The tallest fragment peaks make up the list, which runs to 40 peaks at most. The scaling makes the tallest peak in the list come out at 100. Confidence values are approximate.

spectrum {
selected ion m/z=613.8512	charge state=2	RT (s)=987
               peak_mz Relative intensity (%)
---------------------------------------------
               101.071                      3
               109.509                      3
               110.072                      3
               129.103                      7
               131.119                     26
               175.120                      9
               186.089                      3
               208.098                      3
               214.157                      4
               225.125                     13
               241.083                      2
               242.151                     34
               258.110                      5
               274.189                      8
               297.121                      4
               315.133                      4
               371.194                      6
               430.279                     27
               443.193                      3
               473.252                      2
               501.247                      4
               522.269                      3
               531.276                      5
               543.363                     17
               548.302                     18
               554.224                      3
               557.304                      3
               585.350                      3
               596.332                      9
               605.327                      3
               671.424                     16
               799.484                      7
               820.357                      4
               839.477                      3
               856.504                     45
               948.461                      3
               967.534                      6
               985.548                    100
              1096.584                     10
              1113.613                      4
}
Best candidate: LQEGQQIGVVR - very strong
Theoretical neutral mass: 1225.6779 Da
Share of listed intensity explained: 81%
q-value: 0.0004
From protein: Uncharacterized protein YrrD, contains PRC-barrel domain (SAMN02745219_00764, A0A1M6CUK1)
Residues: 15-25
Observed mass: 1225.688 Da
Matched peaks: 175.120 y1, 274.189 y2, 430.279 y4, 543.363 y5, 671.424 y6, 799.484 y7, 856.504 y8, 985.548 y9, 1113.613 y10, 557.304 y10++, 242.151 b2, 371.194 b3, 839.477 y8-NH3, 967.534 y9-H2O, 1096.584 y10-NH3, 548.302 y10-H2O++, 225.125 b2-NH3, 214.157 a2, 186.089 GQ internal, 258.110 QE internal, 297.121 QEG-H2O internal, 315.133 QEG internal, 443.193 QEGQ internal, 101.071 imm. Q

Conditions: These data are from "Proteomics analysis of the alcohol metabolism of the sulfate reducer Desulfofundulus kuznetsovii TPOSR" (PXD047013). Derived from Desulfofundulus sp. TPOSR. Sample details: strain: TPOSR (DSM 110707); genome: GCF_011393055.1; material: cells; treatment: methanol (20 mM) as electron donor; time: mid-exponential phase. The digest was prepared with trypsin. MS2 spectra: HCD, acquired on Orbitrap Exploris 480.